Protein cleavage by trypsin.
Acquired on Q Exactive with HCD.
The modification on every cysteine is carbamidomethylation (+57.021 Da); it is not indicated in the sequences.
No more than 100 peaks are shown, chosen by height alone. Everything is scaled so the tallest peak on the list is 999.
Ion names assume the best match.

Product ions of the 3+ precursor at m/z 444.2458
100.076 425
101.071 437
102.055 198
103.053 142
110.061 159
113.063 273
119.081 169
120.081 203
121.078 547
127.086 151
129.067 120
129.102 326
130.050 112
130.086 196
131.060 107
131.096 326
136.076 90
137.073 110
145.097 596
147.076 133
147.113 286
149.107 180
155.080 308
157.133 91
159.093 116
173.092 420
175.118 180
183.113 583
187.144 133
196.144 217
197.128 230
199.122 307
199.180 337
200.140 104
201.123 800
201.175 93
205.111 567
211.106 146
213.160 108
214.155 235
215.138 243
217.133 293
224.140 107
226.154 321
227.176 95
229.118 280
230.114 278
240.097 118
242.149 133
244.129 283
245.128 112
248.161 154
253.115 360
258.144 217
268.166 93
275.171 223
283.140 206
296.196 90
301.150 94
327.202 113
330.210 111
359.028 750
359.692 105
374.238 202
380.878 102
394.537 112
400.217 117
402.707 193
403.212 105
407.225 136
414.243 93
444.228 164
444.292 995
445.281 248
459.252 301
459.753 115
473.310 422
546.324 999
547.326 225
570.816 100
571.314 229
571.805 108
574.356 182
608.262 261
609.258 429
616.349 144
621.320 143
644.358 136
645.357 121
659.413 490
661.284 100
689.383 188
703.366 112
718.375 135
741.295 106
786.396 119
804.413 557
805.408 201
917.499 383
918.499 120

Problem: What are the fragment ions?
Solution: 147.11 y_1; 248.16 y_2; 473.31 y_4; 574.36 y_5; 689.38 y_6; 804.41 y_7; 402.71 y_7++; 917.50 y_8; 459.25 y_8++; 173.09 b_2; 301.15 b_3; 129.10 y_1-H2O; 130.09 y_1-NH3; 786.40 y_7-H2O; 570.82 y_10-H2O++; 571.31 y_10-NH3++; 155.08 b_2-H2O; 283.14 b_3-H2O; 145.10 a_2; 327.20 internal TPK; 101.07 imm Q; 403.21 y_7++ isotope; 459.75 y_8++ isotope; 918.50 y_8 isotope

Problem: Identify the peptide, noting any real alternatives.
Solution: ATQIIDDTPKTK (99%)